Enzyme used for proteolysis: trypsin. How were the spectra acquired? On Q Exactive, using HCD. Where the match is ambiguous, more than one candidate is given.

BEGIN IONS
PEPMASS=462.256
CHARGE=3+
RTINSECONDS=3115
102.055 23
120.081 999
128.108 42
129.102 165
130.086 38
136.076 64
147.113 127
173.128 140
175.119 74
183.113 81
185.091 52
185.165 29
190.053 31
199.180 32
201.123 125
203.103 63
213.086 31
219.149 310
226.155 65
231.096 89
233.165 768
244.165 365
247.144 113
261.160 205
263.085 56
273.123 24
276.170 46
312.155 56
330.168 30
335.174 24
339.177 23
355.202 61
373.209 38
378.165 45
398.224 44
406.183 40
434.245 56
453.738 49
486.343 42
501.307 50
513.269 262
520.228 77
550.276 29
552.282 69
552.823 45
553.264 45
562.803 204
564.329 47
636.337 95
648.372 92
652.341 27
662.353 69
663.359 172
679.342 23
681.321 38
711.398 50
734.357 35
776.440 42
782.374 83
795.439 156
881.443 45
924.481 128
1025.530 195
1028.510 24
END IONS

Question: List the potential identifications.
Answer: LFVTEFFKEPK
Confidence: very strong
Other candidates: n/a

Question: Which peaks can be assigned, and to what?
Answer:
- E immonium, 102.055
- F immonium, 120.081
- y1-H2O, 129.102
- y1-NH3, 130.086
- y1, 147.113
- int. VT-CO, 173.128
- int. VT-H2O, 183.113
- int. VT, 201.123
- int. TE-CO, 203.103
- int. TE-H2O, 213.086
- int. FV-CO, 219.149
- y2-H2O, 226.155
- int. TE, 231.096
- a2, 233.165
- y2, 244.165
- int. FV, 247.144
- b2, 261.160
- int. FK, 276.170
- int. VTE-H2O, 312.155
- int. VTE, 330.168
- y3-H2O, 355.202
- y3, 373.209
- int. TEF, 378.165
- y6^2, 398.224
- y7-H2O^2, 453.738
- y4, 501.307
- y8^2, 513.269
- int. EFFK, 552.282
- y9^2, 562.803
- y10^2, 636.337
- y5, 648.372
- y6, 795.439
- y7, 924.481
- y8, 1025.530

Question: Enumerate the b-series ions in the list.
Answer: b2.

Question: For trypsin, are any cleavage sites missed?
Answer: 1 in total, after K8.